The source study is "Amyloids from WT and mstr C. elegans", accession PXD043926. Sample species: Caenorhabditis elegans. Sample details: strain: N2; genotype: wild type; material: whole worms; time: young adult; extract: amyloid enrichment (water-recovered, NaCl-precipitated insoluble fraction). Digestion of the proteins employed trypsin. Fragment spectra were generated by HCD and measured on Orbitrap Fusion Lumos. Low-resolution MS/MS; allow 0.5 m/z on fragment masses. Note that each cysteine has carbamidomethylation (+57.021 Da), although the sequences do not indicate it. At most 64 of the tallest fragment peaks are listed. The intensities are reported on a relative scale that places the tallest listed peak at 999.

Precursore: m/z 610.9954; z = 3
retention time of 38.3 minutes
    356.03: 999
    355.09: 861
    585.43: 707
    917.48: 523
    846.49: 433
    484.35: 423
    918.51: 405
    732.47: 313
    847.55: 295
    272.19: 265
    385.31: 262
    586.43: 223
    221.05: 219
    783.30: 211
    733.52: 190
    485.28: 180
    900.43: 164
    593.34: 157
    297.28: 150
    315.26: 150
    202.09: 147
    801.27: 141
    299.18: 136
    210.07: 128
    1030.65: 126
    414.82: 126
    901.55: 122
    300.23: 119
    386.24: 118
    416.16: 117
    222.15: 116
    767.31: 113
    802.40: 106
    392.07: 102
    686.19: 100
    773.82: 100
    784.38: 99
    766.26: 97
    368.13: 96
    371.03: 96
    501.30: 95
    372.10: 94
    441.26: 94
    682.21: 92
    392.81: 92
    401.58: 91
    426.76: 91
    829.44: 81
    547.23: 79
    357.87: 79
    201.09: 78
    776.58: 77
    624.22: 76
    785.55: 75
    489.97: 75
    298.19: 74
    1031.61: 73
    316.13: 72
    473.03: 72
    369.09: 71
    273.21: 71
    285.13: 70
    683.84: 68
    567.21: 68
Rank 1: NSLGEAQTIANFTVLPR, very strong
Modifications: none
Elemental formula: C80H131N23O26
Mass error: +0.4 ppm
Bonds covered: 11 of 16
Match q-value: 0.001
Protein match: Kettin homolog (ketn-1, V6CLP5)
Protein positions: 2338-2354
Taxon: Caenorhabditis elegans
Order not shown by the fragments: N1-S2, G4-E5, A6-T8, P16-R17
Interpreted peaks: y(2) +PR 272.19; y(3) +L 385.31; y(4) +V 484.35; y(5) +T 585.43; y(6) +F 732.47; y(7) +N 846.49; y(8) +A 917.48; y(9) +I 1030.65; b(2) +NS 202.09; b(3) +L 315.26; b(5) +GE 501.30; b(8) +AQT 801.27; b(4)-NH3 355.09; y(4) 13C 485.28; y(5) 13C 586.43; y(6) 13C 733.52; y(7) 13C 847.55; y(9) 13C 1031.61